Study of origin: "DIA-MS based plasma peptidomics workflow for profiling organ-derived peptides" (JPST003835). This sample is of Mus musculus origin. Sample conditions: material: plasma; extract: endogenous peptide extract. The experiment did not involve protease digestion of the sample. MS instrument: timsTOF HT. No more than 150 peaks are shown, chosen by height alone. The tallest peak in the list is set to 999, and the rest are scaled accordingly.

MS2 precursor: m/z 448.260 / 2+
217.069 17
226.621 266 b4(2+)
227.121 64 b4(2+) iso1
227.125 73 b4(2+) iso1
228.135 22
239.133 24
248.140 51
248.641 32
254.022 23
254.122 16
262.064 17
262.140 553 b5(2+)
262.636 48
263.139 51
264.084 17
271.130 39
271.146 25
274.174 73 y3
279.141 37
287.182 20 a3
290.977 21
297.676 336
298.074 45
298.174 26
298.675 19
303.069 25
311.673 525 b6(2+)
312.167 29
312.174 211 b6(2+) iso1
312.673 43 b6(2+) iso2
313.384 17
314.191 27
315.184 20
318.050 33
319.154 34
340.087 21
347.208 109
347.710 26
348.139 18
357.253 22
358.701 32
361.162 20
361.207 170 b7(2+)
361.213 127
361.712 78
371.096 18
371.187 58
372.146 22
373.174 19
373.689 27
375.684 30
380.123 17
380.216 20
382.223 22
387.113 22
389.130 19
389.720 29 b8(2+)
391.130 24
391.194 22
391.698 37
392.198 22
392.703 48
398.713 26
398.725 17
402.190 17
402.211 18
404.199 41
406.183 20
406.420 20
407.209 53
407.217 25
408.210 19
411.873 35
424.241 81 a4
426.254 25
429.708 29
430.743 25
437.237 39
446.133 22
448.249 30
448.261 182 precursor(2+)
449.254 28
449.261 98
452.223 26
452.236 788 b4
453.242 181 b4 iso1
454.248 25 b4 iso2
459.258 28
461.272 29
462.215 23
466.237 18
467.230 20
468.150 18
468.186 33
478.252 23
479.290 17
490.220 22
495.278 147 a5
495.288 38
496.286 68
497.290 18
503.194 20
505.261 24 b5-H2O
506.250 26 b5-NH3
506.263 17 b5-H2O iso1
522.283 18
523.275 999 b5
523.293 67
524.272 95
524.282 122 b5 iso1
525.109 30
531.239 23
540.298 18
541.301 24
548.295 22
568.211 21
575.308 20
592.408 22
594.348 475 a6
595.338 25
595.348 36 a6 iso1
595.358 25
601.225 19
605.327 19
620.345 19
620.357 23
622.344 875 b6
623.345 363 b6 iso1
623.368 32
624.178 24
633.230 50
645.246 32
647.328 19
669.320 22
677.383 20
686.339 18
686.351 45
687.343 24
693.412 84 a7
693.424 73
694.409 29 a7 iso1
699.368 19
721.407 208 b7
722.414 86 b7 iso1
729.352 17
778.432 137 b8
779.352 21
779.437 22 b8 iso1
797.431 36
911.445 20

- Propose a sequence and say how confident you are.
  RGTHAVVGV, probability 95%